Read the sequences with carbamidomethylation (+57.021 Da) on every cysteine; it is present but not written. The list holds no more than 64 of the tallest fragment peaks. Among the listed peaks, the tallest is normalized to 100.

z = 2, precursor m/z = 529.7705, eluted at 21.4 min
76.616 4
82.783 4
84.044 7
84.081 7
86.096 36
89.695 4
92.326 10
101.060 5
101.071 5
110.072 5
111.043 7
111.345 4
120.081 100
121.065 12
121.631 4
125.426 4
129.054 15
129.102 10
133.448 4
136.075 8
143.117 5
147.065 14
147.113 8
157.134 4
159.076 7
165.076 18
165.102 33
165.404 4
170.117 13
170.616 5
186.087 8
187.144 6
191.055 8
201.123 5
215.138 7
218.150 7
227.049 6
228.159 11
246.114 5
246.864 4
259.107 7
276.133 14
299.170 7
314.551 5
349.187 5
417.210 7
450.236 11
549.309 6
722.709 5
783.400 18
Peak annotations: 147.113 [y1] | 218.150 [y2] | 349.187 [y3] | 450.236 [y4] | 549.309 [y5] | 783.400 [y7] | 276.133 [b2] | 129.102 [y1-18] | 201.123 [y2-17] | 259.107 [b2-17] | 84.044 [immonium Q-17] | 84.081 [immonium K-17] | 101.071 [immonium Q] | 120.081 [immonium F]
Best candidate: FQSFVTMAK [99%]
Mods: none; Chemical formula: C49H75N11O13S; Measured neutral mass: 1057.526 Da

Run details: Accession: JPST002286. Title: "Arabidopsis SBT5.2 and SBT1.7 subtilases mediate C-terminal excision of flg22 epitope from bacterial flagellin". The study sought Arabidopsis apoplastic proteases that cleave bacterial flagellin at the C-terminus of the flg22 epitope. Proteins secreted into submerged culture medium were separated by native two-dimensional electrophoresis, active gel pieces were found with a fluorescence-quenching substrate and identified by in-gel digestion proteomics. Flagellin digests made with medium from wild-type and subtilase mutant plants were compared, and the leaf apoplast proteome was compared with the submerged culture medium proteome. The sample: organism: Arabidopsis thaliana; strain: Columbia; material: native 2D gel piece of submerged culture medium; genotype: wild type; medium: B5 liquid medium with 1% sucrose; extract: in-gel Lys-C/trypsin digest. Peptides were generated by digestion with trypsin. How were the spectra acquired? On Q Exactive, using HCD.